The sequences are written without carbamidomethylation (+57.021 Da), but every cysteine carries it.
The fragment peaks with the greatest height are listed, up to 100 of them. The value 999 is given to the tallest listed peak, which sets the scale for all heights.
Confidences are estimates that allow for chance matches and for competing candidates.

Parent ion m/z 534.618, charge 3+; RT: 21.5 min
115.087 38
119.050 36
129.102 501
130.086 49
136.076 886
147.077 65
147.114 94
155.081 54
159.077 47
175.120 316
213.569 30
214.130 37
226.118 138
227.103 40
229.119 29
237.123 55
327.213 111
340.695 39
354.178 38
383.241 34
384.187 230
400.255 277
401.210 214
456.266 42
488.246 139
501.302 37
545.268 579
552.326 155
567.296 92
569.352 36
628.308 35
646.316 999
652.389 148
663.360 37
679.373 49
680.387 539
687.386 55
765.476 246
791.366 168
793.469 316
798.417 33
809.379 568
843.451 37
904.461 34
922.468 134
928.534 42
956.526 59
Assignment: IGRPQQLYTGSPER (0.99)
Modified residues: none | Molecular formula: C69H112N22O22 | Theoretical neutral mass: 1600.8322 Da | Bonds covered: 9 of 13 | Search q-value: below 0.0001
Marked peaks: 136.076 (immonium Y), 159.077 (TG internal), 175.120 (y1), 214.130 (GR internal), 226.118 (PQ internal), 227.103 (PE internal), 327.213 (b3), 340.695 (b6²⁺), 354.178 (PQQ internal), 384.187 (y3-NH3), 401.210 (y3), 488.246 (y4), 545.268 (y5), 552.326 (b5), 628.308 (y6-H2O), 646.316 (y6), 652.389 (a6), 663.360 (b6-NH3), 680.387 (b6), 765.476 (a7), 791.366 (y7-H2O), 793.469 (b7), 809.379 (y7), 904.461 (y8-H2O), 922.468 (y8), 928.534 (a8), 956.526 (b8)

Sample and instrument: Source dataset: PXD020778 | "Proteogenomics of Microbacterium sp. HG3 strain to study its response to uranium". This one is from Microbacterium sp. Experimental condition: strain: HG3. Cleaved with trypsin. The mass spectrometer was Q Exactive HF.